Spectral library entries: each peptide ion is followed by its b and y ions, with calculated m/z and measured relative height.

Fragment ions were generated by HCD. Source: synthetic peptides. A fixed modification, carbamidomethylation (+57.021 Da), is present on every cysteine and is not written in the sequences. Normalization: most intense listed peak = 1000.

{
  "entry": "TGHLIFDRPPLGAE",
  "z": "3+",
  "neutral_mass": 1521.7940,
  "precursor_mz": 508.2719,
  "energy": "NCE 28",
  "mz": [652.859,148.060,688.378,409.219,296.135,624.348,522.303,519.280,219.098,854.437,470.754,567.806,276.119,784.399,669.372,583.309,940.500,159.076,1001.505,739.410],
  "I": [1000,887,682,265,264,234,214,214,173,141,105,75,49,47,44,36,35,16,15,14],
  "label": ["b12^2","y1","b13^2","b4","b3","b11^2","b5","b9^2","y2","y8","b8^2","b10^2","y3","b7","b6","y6","b8","b2","y9","y7"]
}

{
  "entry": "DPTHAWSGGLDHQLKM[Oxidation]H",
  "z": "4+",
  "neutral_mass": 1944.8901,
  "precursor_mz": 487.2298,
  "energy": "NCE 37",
  "mz": [156.077,544.291,576.285,405.208,522.231,303.112,462.721,619.801,431.207,547.774,809.409,672.350,451.194,748.359,519.263,213.087,314.135,354.659,708.310,924.436,712.841,578.611],
  "I": [1000,204,130,113,107,102,90,89,75,75,45,44,44,38,34,33,31,17,16,15,14,12],
  "label": ["y1","y4","y10^2","y6^2","b5","y2","y7^2","y11^2","y3","y9^2","y6","y5","b4","y13^2","y8^2","b2","b3","b6^2","b6","y7","y12^2","y15^3"]
}

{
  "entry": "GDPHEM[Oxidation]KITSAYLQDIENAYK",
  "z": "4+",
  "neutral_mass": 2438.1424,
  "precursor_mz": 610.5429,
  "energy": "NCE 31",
  "mz": [852.410,624.299,673.806,737.383,592.274,495.256,310.176,147.113,980.468,730.348,381.213,851.891,924.424,635.320,407.167,369.195,556.756,173.056],
  "I": [1000,847,512,403,368,312,279,232,182,181,180,152,96,47,41,33,32,28],
  "label": ["y7","y5","b12^2","y6","b11^2","y4","y2","y1","y8","b13^2","y3","b15^2","b8","y16^3","b4","y6^2","b10^2","b2"]
}

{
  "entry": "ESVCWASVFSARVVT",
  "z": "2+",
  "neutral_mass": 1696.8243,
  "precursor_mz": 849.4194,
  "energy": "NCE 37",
  "mz": [1036.579,965.541,779.441,1222.658,632.373,878.509,1382.688,217.082,545.341,474.303,316.150],
  "I": [1000,976,656,506,314,292,258,158,93,87,73],
  "label": ["y10","y9","y7","y11","y6","y8","y12","b2","y5","y4","b3"]
}

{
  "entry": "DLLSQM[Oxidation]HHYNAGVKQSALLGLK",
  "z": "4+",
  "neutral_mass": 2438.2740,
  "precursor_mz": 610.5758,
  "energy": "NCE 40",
  "mz": [147.113,229.118,317.218,701.456,829.514,430.302,957.609,260.197,799.954,614.424,543.386,479.308,342.202,868.484,692.309,731.425,649.893,489.727,592.872,1141.510,700.034],
  "I": [1000,994,648,533,382,375,224,220,193,157,145,126,101,90,79,75,66,64,61,60,58],
  "label": ["y1","b2","y3","y7","y8","y4","y9","y2","y15^2","y6","y5","y9^2","b3","y16^2","b12^2","y14^2","y13^2","b8^2","y12^2","b9","y19^3"]
}

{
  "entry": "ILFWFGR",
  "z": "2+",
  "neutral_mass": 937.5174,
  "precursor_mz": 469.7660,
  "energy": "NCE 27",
  "mz": [712.357,565.288,227.175,825.441,379.209,356.682,232.140,374.244,175.119,413.224,560.323,283.148],
  "I": [1000,301,273,182,159,60,27,25,15,7,5,4],
  "label": ["y5","y4","b2","y6","y3","y5^2","y2","b3","y1","y6^2","b4","y4^2"]
}

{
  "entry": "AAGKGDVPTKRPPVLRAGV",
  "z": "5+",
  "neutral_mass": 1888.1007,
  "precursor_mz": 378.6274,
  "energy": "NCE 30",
  "mz": [645.904,597.378,430.938,515.330,546.854,808.504,402.246,118.086,781.462,521.311,583.016,143.081,695.438,463.961,404.756,482.806,614.398,711.451,175.108,599.315,385.219,356.229,500.246,200.103],
  "I": [1000,740,480,361,351,177,171,128,109,96,90,77,77,74,65,62,57,36,34,34,32,29,29,22],
  "label": ["y12^2","y11^2","y12^3","y5","y10^2","y8","y4","y1","y15^2","y15^3","y17^3","b2","y13^2","y13^3","y8^2","y9^2","y6","y7","y2","b7","b5","y7^2","b6","b3"]
}

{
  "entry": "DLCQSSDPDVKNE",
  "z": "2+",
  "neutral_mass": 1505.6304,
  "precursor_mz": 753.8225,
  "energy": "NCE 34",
  "mz": [390.198,701.346,389.149,229.118,262.103,489.267,903.405,816.373,604.240,148.060,1118.496,1278.527,806.299,639.767,1117.447,351.177,691.272],
  "I": [1000,905,518,394,365,315,106,96,95,76,62,48,37,32,25,18,15],
  "label": ["y3","y6","b3","b2","y2","y4","y8","y7","b5","y1","y10","y11","b7","y11^2","b10","y6^2","b6"]
}